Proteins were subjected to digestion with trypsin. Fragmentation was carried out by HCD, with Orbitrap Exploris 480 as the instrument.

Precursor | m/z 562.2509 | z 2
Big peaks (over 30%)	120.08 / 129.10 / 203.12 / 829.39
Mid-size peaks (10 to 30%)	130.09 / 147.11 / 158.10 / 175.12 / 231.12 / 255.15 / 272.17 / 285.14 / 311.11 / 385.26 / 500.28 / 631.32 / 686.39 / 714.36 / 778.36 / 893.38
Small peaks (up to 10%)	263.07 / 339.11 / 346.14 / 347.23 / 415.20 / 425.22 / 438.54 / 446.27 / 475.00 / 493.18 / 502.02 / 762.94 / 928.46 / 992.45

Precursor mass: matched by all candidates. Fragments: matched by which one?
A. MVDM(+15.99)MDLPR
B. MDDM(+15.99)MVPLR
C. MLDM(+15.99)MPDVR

MVDM(+15.99)MDLPR, labeled A. b and y ions with a match: 11 for A, 3 for B and 2 for C.

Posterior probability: 98%
Labelled peaks:
175.12,y1
272.17,y2
385.26,y3
500.28,y4
631.32,y5
778.36,y6
893.38,y7
992.45,y8
231.12,b2
346.14,b3
493.18,b4
255.15,y2-NH3
714.36,y6-CH4SO
829.39,y7-CH4SO
928.46,y8-CH4SO
203.12,a2
263.07,internal DM(+15.99)